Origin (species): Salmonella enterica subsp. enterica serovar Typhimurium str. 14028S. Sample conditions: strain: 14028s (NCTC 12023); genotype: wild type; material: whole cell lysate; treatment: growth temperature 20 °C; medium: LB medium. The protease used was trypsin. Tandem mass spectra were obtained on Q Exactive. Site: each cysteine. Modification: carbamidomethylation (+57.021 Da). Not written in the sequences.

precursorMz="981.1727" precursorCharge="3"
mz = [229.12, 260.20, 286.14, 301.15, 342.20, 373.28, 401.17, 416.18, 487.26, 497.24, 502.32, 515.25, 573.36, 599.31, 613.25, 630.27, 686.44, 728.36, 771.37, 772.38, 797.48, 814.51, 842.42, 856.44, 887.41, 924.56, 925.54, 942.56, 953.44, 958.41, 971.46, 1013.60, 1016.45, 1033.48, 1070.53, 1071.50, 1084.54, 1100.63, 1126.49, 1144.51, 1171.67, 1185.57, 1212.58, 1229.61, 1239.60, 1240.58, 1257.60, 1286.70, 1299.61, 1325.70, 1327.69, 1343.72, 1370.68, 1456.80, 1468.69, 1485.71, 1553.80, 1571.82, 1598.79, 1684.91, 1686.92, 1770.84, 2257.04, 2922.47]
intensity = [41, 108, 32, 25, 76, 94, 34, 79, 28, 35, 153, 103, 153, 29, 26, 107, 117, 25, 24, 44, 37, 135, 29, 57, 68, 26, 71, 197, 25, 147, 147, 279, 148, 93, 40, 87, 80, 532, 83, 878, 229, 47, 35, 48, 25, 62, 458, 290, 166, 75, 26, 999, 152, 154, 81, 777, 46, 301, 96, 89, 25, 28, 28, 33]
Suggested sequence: SVNDVKEDEQILDIGDASAQQLAEILK
ID confidence: very strong
Chemical formula: C125H209N33O48
Precursor error: +1.2 ppm
Matched intensity: 84%
Backbone bonds with an ion: 22 of 26
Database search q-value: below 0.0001
Measured neutral mass: 2940.496 Da
Order not fixed by the main ion series: S1-N3, K6-E7, L26-K27
Labelled peaks: y2 = 260.20, y3 = 373.28, y4 = 502.32, y5 = 573.36, y6 = 686.44, y7 = 814.51, y8 = 942.56, y9 = 1013.60, y10 = 1100.63, y11 = 1171.67, y12 = 1286.70, y13 = 1343.72, y14 = 1456.80, y15 = 1571.82, y16 = 1684.91, b3 = 301.15, b4 = 416.18, b5 = 515.25, b7 = 772.38, b8 = 887.41, b9 = 1016.45, b10 = 1144.51, b11 = 1257.60, b12 = 1370.68, b13 = 1485.71, b14 = 1598.79, b16 = 1770.84, y7-NH3 = 797.48, y8-H2O = 924.56, y8-NH3 = 925.54, y13-H2O = 1325.70, b5-H2O = 497.24, b10-H2O = 1126.49, b11-H2O = 1239.60, b11-NH3 = 1240.58, b13-NH3 = 1468.69, a5 = 487.26, internal-LD = 229.12, internal-DIG = 286.14, internal-ILD = 342.20, internal-DIGD = 401.17